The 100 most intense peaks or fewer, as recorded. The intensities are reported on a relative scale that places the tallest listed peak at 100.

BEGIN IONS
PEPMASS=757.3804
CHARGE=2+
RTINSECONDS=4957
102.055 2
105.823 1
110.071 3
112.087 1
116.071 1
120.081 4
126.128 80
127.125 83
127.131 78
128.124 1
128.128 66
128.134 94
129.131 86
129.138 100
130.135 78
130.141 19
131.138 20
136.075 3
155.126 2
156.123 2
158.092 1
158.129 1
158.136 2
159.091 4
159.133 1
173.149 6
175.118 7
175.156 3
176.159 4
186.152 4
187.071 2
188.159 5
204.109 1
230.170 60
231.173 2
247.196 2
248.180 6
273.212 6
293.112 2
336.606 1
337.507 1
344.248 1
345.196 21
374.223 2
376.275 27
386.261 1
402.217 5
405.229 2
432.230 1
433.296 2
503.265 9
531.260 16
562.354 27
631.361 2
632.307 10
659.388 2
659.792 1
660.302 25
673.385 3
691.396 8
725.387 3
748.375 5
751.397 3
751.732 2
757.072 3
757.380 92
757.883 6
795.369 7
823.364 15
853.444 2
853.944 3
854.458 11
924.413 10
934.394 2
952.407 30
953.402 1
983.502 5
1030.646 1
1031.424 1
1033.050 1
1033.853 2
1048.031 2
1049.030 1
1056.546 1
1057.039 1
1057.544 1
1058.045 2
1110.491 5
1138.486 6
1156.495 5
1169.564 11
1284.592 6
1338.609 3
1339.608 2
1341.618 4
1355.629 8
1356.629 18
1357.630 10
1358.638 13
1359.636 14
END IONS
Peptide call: (+229.16)-DGEEYEWK(+229.16)
Certainty: secure
Modifications: a TMT 6/10/11-plex tag on the N-terminus and a TMT 6/10/11-plex tag on K8
Monoisotopic mass: 1512.7502 Da
Precursor error: -2.6 ppm
Intensity explained: 85%
Cleavages seen: 7 of 7
Source protein: Sodium bicarbonate cotransporter 3 (Slc4a7, Q8BTY2)
Order taken from the database: none
Ions assigned:
  102.055 immonium E
  126.128 reporter ion
  127.125 reporter ion
  127.131 reporter ion
  128.124 reporter ion
  128.128 reporter ion
  128.134 reporter ion
  129.131 reporter ion
  129.138 reporter ion
  130.135 reporter ion
  130.141 reporter ion
  131.138 reporter ion
  136.075 immonium Y
  159.091 immonium W
  187.071 internal GE
  230.170 cleaved tag
  231.173 cleaved tag iso1
  293.112 internal EY
  345.196 b1
  374.223 a2
  376.275 y1
  402.217 b2
  503.265 a3
  531.260 b3
  562.354 y2
  632.307 a4
  660.302 b4
  673.385 y3-H2O
  691.396 y3
  748.375 parent-H2O++
  757.380 parent++
  757.883 parent++ iso1
  795.369 a5
  823.364 b5
  854.458 y4
  924.413 a6
  934.394 b6-H2O
  952.407 b6
  953.402 b6 iso1
  983.502 y5
  1110.491 a7
  1138.486 b7
  1169.564 y7

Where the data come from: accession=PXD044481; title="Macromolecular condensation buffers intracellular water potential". Derived from Mus musculus. Enzymatic digestion was performed using trypsin. Data were collected with HCD fragmentation on Q Exactive.